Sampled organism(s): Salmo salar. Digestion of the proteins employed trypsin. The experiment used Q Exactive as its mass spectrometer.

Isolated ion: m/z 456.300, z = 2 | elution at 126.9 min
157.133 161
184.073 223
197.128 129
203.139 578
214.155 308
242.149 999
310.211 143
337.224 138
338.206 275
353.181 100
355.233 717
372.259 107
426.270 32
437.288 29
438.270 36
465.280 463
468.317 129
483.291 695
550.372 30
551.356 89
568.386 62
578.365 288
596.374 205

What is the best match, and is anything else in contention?
#1 QILQIIAL (99%)

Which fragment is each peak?
242.149 [b2], 355.233 [b3], 483.291 [b4], 203.139 [y2], 465.280 [b4-H2O], 214.155 [a2], 578.365 [b5-H2O], 338.206 [b3-NH3], 596.374 [b5], 337.224 [b3-H2O], 468.317 [ILQI internal], 426.270 [QIIA internal]

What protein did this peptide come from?
Leucine-rich repeat-containing protein DDB_G0290503 isoform X1 (LOC106569441, A0ABM3CUI0), residues 908 to 915.

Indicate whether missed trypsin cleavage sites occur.
The peptide contains none.

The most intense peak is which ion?
The peak at m/z 242.149 belongs to b2, i.e. the first 2 residues (QI), charge 1+.